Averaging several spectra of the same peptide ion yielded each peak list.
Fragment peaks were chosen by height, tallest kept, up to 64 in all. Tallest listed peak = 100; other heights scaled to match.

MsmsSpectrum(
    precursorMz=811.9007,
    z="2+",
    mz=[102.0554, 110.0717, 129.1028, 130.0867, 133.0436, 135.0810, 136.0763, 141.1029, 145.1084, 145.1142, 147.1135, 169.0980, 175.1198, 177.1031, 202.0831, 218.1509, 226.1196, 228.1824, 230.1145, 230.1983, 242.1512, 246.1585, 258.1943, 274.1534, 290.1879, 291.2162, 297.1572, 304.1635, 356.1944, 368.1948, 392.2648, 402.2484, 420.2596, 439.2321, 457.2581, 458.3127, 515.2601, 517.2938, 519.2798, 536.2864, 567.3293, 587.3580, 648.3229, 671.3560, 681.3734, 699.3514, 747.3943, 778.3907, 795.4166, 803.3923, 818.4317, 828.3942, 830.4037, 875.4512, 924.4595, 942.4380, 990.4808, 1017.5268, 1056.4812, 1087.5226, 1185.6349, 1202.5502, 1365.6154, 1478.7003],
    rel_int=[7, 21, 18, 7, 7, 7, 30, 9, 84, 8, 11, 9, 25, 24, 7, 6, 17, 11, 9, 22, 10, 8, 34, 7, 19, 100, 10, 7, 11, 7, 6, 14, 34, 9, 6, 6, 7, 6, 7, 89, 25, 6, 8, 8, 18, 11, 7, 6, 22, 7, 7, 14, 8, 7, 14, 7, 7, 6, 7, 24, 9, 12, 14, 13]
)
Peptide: (+144.10)-LYDYENNFEK(+144.10)
Confidence: 99%
PTMs: an iTRAQ 4-plex tag on the N-terminus and an iTRAQ 4-plex tag on K10; Order taken from the database: none
Annotation: 102.06 is imm. E, 136.08 is imm. Y, 145.11 is cleaved tag, 230.20 is a1, 258.19 is b1, 291.22 is y1, 402.25 is y2-H2O, 420.26 is y2, 536.29 is b3, 567.33 is y3, 671.36 is a4, 681.37 is y4, 699.35 is b4, 778.39 is y5-NH3, 795.42 is y5, 803.39 is precursor-NH3(2+), 828.39 is b5, 924.46 is y6, 942.44 is b6, 1056.48 is b7, 1087.52 is y7, 1202.55 is y8, 1365.62 is y9

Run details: This sample is of Plasmodium falciparum origin. Fragmentation mode: HCD.